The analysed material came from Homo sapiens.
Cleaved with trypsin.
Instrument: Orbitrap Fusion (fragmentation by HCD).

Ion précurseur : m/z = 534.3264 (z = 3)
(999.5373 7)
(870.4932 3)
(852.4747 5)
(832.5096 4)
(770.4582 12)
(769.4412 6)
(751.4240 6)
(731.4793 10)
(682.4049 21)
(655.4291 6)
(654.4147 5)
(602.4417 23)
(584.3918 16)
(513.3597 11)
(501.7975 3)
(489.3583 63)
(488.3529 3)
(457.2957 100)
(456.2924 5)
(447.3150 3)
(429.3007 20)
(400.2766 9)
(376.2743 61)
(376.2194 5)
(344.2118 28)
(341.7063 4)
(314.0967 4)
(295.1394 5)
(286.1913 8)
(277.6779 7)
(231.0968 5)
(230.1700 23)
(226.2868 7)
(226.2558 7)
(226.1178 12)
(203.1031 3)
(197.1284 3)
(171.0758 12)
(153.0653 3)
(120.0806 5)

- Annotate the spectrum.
  y1 +K(tmt)	376.2743
y2 +L	489.3583
y3 +I	602.4417
y4 +E	731.4793
b1 +(tmt)-N	344.2118
b2 +I	457.2957
b4 +PQ	682.4049
b5 +S	769.4412
b6 +T	870.4932
b5-H2O	751.4240
b6-H2O	852.4747
a2	429.3007
a4	654.4147
int. TE-CO	203.1031
int. PQ	226.1178
int. TE	231.0968
intact tag	230.1700

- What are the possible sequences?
  (tmt)-NIPQSTEILK(tmt), firm

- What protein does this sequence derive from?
  Proteasome assembly chaperone 1 (PSMG1, O95456), residues 265 to 274.

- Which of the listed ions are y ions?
  y1, y2, y3 and y4.